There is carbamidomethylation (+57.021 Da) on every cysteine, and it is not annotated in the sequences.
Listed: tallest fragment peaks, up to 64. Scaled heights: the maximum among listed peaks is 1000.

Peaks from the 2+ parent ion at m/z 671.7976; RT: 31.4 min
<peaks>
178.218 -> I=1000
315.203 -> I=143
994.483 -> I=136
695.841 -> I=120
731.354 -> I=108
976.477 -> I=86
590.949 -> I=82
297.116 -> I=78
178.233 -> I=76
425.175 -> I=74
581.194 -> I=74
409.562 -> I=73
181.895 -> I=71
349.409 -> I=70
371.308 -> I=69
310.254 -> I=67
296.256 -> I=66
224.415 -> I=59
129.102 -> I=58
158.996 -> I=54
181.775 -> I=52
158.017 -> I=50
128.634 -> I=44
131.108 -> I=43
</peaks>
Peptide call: STCGK(+114.04)CGYPAK, probability 0.60; or another sequence or form, probability 0.40
Measured neutral mass: 1341.581 Da
Assigned peaks: y3 = 315.20; y8 = 994.48; y1-H2O = 129.10

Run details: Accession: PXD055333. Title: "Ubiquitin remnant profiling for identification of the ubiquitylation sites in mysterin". Taxon: Homo sapiens. Protein digestion was performed with trypsin. The peptide ions were fragmented by HCD; the mass spectrometer was Orbitrap Fusion Lumos.